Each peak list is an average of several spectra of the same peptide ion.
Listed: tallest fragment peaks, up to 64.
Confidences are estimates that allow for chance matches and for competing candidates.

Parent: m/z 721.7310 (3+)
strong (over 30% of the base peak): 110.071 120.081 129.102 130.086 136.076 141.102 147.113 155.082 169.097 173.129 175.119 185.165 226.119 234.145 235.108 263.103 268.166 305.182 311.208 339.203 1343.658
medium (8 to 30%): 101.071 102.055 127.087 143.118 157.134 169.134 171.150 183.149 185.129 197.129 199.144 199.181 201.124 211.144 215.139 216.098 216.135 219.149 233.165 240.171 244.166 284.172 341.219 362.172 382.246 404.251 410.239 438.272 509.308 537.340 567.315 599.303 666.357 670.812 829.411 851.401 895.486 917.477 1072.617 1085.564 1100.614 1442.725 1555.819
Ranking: {"APGLAVVLVGSNPASQIYVASK plus a sodium ion in place of a proton (+21.982 Da), site not determined": "90%"}
Organism: Escherichia coli
Assigned peaks: 136.076 -> immonium Y; 155.082 -> y3-H2O²⁺; 339.203 -> b4; 226.119 -> b3; 141.102 -> a2; 268.166 -> int PGL; 311.208 -> a4; 169.097 -> b2; 1343.658 -> y13; 1085.564 -> y10; 438.272 -> int PGLAV; 1442.725 -> y14; 341.219 -> int GLAV; 101.071 -> immonium Q; 1555.819 -> y15; 537.340 -> int PGLAVV; 917.477 -> y8; 382.246 -> a5; 410.239 -> b5; 509.308 -> b6

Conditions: In terms of species, the sample is from Escherichia coli. Ions fragmented via HCD.